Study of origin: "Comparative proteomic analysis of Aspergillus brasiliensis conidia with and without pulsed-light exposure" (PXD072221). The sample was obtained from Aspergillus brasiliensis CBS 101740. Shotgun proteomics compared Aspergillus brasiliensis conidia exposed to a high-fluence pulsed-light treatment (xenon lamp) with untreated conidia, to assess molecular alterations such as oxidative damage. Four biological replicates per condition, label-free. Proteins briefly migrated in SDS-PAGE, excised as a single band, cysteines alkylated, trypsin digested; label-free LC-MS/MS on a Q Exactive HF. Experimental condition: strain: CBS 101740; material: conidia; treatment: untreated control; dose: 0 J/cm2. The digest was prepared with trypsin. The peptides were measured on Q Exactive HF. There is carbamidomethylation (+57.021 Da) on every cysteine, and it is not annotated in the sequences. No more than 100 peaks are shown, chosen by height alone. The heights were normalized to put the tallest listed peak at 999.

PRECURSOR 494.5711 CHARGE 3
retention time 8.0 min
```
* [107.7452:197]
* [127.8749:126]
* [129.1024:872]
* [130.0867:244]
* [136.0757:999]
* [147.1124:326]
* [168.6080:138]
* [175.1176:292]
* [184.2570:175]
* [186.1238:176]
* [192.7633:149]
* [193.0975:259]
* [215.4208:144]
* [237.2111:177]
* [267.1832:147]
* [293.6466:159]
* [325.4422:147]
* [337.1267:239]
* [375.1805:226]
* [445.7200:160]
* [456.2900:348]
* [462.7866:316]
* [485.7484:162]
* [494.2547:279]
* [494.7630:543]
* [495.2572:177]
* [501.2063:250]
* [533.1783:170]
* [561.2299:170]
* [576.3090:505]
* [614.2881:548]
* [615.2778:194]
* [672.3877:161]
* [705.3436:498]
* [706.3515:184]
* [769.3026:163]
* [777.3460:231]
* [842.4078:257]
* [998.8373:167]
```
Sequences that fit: {"DGGRDLYEGTDRK": "highly likely"}
Modified residues: none; Calculated monoisotopic mass: 1480.6906 Da; Precursor mass error: +0.6 ppm; Protein: Catalase-peroxidase (katG, A0A1L9UU10); Residues: 684-696; Protein's organism: Aspergillus brasiliensis; Measured neutral mass: 1480.691 Da; Order not shown by the fragments: D1-D5, G9-R12
Assigned peaks: 147.1124 = y_1, 576.3090 = y_5, 705.3436 = y_6, 501.2063 = b_5, 614.2881 = b_6, 777.3460 = b_7, 129.1024 = y_1-H2O, 130.0867 = y_1-NH3, 136.0757 = imm Y, 706.3515 = y_6 isotope